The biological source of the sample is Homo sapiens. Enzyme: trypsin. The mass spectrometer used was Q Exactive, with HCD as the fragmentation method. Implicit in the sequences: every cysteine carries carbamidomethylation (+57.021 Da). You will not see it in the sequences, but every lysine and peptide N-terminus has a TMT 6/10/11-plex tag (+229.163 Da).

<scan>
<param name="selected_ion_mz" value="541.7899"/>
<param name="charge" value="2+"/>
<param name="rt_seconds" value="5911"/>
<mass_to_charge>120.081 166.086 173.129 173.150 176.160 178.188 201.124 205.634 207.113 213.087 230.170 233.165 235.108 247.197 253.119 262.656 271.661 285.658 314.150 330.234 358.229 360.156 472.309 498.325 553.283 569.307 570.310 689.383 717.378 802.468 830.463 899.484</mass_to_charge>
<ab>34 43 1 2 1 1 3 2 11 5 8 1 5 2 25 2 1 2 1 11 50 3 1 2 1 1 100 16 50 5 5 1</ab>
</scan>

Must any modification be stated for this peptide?
No.

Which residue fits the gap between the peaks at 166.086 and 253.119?
A gap of 87.033 fits serine (S), residue mass 87.032.

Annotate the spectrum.
- imm(F), 120.081
- y1, 166.086
- internal IS-CO, 173.129
- internal IS, 201.124
- internal PD, 213.087
- cleaved tag, 230.170
- y2-H2O, 235.108
- y2, 253.119
- a1, 330.234
- b1, 358.229
- internal PDF, 360.156
- b3-NH3, 553.283
- b3, 570.310
- a4, 689.383
- b4, 717.378
- a5, 802.468
- b5, 830.463
- b6-H2O, 899.484

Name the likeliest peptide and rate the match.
{"QPDFISF": "confident, 98%"}

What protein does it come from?
Basement membrane-specific heparan sulfate proteoglycan core protein (HSPG2, P98160), residues 3720 to 3726.

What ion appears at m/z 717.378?
The ion at m/z 717.378 is b4, corresponding to the first 4 residues (QPDF), charge 1+.

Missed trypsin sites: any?
No site was missed.

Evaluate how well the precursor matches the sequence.
That is an error of +0.5 ppm, since the calculated m/z is 541.7896.